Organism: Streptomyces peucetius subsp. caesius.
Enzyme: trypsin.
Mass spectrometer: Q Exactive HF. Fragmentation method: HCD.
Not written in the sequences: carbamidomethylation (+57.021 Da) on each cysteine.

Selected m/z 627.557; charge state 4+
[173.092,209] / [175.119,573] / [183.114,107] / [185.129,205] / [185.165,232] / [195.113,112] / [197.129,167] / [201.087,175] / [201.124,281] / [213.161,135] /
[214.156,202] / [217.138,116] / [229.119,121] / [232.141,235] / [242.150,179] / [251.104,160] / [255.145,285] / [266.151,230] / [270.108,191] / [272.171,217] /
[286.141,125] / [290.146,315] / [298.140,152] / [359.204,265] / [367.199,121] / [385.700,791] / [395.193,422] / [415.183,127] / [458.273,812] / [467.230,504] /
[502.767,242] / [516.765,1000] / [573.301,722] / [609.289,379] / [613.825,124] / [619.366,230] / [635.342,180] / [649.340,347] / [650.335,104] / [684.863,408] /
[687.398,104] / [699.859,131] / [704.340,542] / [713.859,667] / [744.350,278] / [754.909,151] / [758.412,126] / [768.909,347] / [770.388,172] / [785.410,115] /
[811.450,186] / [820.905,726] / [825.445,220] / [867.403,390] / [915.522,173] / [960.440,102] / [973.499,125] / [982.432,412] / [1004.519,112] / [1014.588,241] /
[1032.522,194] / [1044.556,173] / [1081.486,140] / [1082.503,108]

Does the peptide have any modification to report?
Negative.

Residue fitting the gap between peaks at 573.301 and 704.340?
They sit 131.039 apart, and that matches methionine (M) (residue mass 131.040).

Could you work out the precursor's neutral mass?
2506.199 Da, which is the difference m/z − 1.00728 multiplied by 4.

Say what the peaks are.
- 175.119: y1
- 272.171: y2
- 359.204: y3
- 458.273: y4
- 573.301: y5
- 704.340: y6
- 867.403: y7
- 982.432: y8
- 770.388: b7
- 385.700: b7^2+
- 467.230: b8^2+
- 1032.522: b9
- 516.765: b9^2+
- 613.825: b11^2+
- 649.340: b12^2+
- 713.859: b13^2+
- 820.905: b15^2+
- 255.145: y2-NH3
- 173.092: int. AE-CO
- 195.113: int. PP
- 197.129: int. VP
- 201.087: int. AE
- 201.124: int. EV-CO
- 229.119: int. EV
- 266.151: int. PPA
- 286.141: int. GEV
- 298.140: int. PAE
- 395.193: int. PPAE
- 415.183: int. AEVD
- 609.289: int. PPAEVD

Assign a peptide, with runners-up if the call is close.
RRGGEVDYVPPAEVDYMDVSPR - 0.99

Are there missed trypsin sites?
The peptide has 2, after R1 and R2.

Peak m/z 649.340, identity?
The peak at m/z 649.340 is assigned to b12^2+, which represents the first 12 residues (RRGGEVDYVPPA), charge 2+.

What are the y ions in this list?
y1, y2, y3, y4, y5, y6, y7 and y8.